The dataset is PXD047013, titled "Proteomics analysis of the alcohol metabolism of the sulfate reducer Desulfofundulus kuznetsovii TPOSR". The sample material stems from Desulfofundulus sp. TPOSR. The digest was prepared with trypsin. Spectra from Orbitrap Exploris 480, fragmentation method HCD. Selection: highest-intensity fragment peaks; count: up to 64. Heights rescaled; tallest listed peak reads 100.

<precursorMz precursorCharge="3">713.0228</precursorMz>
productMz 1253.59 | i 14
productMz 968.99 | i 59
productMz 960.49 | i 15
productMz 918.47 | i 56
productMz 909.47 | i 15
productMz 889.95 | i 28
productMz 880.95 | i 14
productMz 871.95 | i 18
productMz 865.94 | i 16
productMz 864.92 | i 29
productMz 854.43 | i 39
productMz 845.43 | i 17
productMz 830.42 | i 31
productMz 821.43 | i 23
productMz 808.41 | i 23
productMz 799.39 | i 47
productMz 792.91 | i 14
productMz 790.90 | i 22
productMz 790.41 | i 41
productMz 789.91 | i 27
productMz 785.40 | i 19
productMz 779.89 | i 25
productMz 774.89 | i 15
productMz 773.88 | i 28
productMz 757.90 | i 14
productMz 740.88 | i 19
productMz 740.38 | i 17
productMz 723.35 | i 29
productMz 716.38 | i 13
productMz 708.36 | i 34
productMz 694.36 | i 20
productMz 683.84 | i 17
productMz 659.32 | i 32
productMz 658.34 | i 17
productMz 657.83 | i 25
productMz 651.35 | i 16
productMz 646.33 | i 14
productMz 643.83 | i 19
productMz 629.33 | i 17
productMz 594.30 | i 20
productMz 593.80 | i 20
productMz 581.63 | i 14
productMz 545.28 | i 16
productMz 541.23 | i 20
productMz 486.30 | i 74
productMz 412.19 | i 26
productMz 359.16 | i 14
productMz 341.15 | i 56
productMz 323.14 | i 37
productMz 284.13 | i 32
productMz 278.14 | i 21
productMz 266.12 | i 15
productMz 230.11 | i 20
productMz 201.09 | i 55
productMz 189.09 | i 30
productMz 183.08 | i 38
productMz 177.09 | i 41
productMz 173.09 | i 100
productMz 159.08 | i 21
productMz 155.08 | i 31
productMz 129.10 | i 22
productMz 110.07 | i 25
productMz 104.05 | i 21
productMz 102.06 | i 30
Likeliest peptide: EATGAEVLIHRDDAHMLTSA
Estimated confidence: 99%
Explained intensity: 62% | Backbone bonds with an ion: 12 of 19 | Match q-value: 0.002 | Observed mass: 2136.047 Da | Stretches of unproven order: E1-A2, H10-A14, M16-L17, S19-A20
Peak identities:
productMz 1253.59 | i 14 | ann y11
productMz 968.99 | i 59 | ann y18^2
productMz 960.49 | i 15 | ann y18-NH3^2
productMz 918.47 | i 56 | ann y17^2
productMz 909.47 | i 15 | ann y17-H2O^2
productMz 889.95 | i 28 | ann y16^2
productMz 880.95 | i 14 | ann y16-H2O^2
productMz 871.95 | i 18 | ann unassigned
productMz 865.94 | i 16 | ann unassigned
productMz 864.92 | i 29 | ann b16-H2O^2
productMz 854.43 | i 39 | ann y15^2
productMz 845.43 | i 17 | ann y15-H2O^2
productMz 830.42 | i 31 | ann unassigned
productMz 821.43 | i 23 | ann unassigned
productMz 808.41 | i 23 | ann b15^2
productMz 799.39 | i 47 | ann b15-H2O^2
productMz 792.91 | i 14 | ann unassigned
productMz 790.90 | i 22 | ann unassigned
productMz 790.41 | i 41 | ann y14^2+i
productMz 789.91 | i 27 | ann y14^2
productMz 785.40 | i 19 | ann unassigned
productMz 779.89 | i 25 | ann unassigned
productMz 774.89 | i 15 | ann unassigned
productMz 773.88 | i 28 | ann unassigned
productMz 757.90 | i 14 | ann unassigned
productMz 740.88 | i 19 | ann y13^2+i
productMz 740.38 | i 17 | ann y13^2
productMz 723.35 | i 29 | ann unassigned
productMz 716.38 | i 13 | ann unassigned
productMz 708.36 | i 34 | ann unassigned
productMz 694.36 | i 20 | ann unassigned
productMz 683.84 | i 17 | ann y12^2
productMz 659.32 | i 32 | ann y6
productMz 658.34 | i 17 | ann unassigned
productMz 657.83 | i 25 | ann unassigned
productMz 651.35 | i 16 | ann unassigned
productMz 646.33 | i 14 | ann y18^3
productMz 643.83 | i 19 | ann unassigned
productMz 629.33 | i 17 | ann unassigned
productMz 594.30 | i 20 | ann unassigned
productMz 593.80 | i 20 | ann unassigned
productMz 581.63 | i 14 | ann unassigned
productMz 545.28 | i 16 | ann unassigned
productMz 541.23 | i 20 | ann b6-H2O
productMz 486.30 | i 74 | ann unassigned
productMz 412.19 | i 26 | ann b5-H2O
productMz 359.16 | i 14 | ann b4
productMz 341.15 | i 56 | ann b4-H2O
productMz 323.14 | i 37 | ann unassigned
productMz 284.13 | i 32 | ann b3-H2O
productMz 278.14 | i 21 | ann y3
productMz 266.12 | i 15 | ann unassigned
productMz 230.11 | i 20 | ann internal-ATG
productMz 201.09 | i 55 | ann b2
productMz 189.09 | i 30 | ann internal-TS
productMz 183.08 | i 38 | ann b2-H2O
productMz 177.09 | i 41 | ann y2
productMz 173.09 | i 100 | ann a2
productMz 159.08 | i 21 | ann y2-H2O
productMz 155.08 | i 31 | ann unassigned
productMz 129.10 | i 22 | ann unassigned
productMz 110.07 | i 25 | ann imm. H
productMz 104.05 | i 21 | ann imm. M
productMz 102.06 | i 30 | ann a1